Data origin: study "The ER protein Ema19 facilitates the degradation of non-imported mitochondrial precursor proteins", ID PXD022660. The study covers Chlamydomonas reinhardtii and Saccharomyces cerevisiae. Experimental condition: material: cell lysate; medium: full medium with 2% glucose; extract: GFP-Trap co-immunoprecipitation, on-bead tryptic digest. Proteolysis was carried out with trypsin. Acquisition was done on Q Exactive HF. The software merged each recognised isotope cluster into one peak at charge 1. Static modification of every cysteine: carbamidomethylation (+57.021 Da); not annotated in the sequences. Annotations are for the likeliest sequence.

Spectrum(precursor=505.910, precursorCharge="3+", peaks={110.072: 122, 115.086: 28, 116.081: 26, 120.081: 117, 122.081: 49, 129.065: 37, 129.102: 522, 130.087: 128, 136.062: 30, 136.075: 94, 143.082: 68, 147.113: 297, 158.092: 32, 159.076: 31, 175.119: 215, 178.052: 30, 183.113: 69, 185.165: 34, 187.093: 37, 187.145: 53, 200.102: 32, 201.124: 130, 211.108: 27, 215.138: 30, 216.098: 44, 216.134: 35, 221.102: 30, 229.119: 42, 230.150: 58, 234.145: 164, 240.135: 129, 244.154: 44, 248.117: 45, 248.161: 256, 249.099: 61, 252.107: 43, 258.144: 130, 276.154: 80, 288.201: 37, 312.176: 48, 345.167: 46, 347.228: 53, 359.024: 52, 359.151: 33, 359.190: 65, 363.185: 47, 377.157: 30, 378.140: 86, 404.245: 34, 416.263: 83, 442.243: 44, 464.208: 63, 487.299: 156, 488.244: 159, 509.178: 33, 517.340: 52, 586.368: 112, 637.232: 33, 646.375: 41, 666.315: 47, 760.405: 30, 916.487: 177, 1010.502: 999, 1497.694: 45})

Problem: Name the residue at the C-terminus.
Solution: Lysine, i.e. K.

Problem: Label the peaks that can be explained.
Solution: 110.072 (immonium H), 129.102 (y1-H2O), 130.087 (y1-NH3), 147.113 (y1), 248.117 (b2-H2O), 249.099 (b2-NH3), 258.144 (y2-H2O), 276.154 (y2), 377.157 (b3-H2O), 378.140 (b3-NH3), 404.245 (y3), 509.178 (b4-NH3), 517.340 (y4), 637.232 (b5-H2O), 646.375 (y5), 760.405 (y6)

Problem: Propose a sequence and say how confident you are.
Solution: QHEMETNELKEK, 0.99